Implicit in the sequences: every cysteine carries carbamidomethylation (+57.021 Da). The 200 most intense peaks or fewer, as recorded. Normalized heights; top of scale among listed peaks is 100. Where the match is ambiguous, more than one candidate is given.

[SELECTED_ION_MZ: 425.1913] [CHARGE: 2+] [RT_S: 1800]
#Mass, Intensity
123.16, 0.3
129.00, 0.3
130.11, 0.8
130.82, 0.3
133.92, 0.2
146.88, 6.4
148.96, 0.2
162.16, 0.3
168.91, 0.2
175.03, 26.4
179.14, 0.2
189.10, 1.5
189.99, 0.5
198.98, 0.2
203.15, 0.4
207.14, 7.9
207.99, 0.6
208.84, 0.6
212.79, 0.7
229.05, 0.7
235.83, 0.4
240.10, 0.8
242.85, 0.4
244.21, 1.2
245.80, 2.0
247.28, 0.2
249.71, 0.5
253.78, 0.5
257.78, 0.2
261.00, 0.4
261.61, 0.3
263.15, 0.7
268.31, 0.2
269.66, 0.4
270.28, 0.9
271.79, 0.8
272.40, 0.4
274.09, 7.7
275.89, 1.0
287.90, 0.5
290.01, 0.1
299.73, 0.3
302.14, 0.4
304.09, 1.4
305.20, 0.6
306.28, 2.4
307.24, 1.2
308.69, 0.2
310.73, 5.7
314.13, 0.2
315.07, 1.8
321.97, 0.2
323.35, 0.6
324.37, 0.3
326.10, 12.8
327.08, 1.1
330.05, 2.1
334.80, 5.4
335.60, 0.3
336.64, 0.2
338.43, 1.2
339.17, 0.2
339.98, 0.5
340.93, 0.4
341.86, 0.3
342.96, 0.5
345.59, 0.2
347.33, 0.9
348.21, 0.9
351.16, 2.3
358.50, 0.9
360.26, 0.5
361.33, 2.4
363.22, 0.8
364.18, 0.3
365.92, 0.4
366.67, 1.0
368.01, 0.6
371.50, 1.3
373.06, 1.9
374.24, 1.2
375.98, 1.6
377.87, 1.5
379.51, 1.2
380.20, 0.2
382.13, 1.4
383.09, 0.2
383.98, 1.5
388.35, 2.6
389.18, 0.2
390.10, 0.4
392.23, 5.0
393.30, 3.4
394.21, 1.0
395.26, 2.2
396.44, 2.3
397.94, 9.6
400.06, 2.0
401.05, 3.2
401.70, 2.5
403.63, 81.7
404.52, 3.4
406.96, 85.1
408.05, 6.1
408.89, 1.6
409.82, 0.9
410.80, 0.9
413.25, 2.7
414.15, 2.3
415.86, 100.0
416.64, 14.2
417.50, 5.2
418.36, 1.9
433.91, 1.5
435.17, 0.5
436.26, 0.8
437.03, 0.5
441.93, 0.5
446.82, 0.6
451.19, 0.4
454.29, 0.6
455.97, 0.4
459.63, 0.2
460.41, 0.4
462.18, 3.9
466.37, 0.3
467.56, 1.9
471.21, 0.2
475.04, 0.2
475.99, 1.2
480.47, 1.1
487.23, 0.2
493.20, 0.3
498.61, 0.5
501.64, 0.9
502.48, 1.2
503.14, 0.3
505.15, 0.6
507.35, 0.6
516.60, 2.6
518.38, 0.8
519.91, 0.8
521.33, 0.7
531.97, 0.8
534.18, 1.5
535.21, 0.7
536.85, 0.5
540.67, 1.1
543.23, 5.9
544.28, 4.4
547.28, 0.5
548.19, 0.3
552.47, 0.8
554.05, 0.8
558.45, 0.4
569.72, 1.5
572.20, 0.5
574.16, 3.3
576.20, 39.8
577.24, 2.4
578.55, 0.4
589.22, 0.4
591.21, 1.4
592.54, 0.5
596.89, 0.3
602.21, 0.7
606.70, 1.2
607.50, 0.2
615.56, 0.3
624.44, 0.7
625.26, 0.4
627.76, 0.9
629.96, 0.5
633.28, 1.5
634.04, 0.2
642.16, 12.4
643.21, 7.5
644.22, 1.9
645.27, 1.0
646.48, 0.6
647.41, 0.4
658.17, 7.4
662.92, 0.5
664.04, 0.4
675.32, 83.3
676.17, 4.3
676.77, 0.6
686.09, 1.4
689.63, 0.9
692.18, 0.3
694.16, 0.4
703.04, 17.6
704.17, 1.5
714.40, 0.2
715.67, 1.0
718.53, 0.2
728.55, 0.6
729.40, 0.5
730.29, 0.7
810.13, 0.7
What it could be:
1. (+43.01)-MVNDAEK (fairly high)
Theoretical neutral mass: 848.3698 Da
Protein: Endoplasmic reticulum chaperone BiP (Hspa5, P20029)
Location: 542-548
Peaks accounted for: precursor-H2O 2+ 415.86, y6 675.32, y5 576.20, b1 175.03, b6 703.04, b2 274.09, y6 isotope 676.17, y4 462.18, b5 574.16, y5 isotope 577.24, y3-NH3 330.05, b6 isotope 704.17

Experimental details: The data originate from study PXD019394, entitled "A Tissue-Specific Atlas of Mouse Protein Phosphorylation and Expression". Biological source: Mus musculus. Enzyme used for proteolysis: trypsin. Fragmentation by CID; spectra measured on LTQ Orbitrap. MS2 resolution: low (0.5 m/z tolerance).